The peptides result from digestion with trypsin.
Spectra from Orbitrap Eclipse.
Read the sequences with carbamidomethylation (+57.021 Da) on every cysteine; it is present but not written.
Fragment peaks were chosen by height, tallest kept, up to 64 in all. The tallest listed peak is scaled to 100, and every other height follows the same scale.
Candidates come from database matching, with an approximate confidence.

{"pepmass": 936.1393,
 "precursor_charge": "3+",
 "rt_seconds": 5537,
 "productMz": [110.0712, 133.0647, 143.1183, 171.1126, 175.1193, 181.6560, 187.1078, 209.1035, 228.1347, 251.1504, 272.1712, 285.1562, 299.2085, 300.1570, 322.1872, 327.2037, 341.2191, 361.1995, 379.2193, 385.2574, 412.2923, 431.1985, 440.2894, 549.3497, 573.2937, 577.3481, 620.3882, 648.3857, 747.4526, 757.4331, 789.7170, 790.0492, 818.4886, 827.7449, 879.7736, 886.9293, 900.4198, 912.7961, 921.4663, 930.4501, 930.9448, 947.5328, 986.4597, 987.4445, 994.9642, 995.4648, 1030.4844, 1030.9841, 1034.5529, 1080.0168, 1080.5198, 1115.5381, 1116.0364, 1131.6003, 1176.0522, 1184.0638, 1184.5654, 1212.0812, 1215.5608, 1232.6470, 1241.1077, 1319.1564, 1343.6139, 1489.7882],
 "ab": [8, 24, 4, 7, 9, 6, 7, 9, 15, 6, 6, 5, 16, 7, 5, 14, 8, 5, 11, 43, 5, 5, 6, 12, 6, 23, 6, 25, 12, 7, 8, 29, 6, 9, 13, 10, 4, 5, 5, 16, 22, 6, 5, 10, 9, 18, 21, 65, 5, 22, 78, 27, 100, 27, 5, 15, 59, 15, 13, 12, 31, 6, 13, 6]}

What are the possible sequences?
1. AVGVLHAVAESPCGLAELCDRTDLPR: very strong, 99%

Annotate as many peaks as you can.
110.07	imm(H)
143.12	a2
171.11	b2
175.12	y1
228.13	b3
272.17	y2
299.21	a4
322.19	int. LHA
327.20	b4
379.22	y6++
385.26	y3
412.29	a5
440.29	b5
549.35	a6
573.29	y9++
577.35	b6
620.39	a7
648.39	b7
747.45	b8
757.43	y6
818.49	b9
886.93	y15++
930.45	y16++
930.94	y16++ isotope
947.53	b10
986.46	y17-NH3++
994.96	y17++
995.46	y17++ isotope
1030.48	y18++
1034.55	b11
1080.02	y19++
1115.54	y20++
1184.06	y21++
Probably mixed in: LGEMVQVESWSHEWR, 2+, precursor 936.94. Ions: b3 300.16, y2 361.20, b4 431.20, y7 987.44, y9 1215.56, y10 1343.61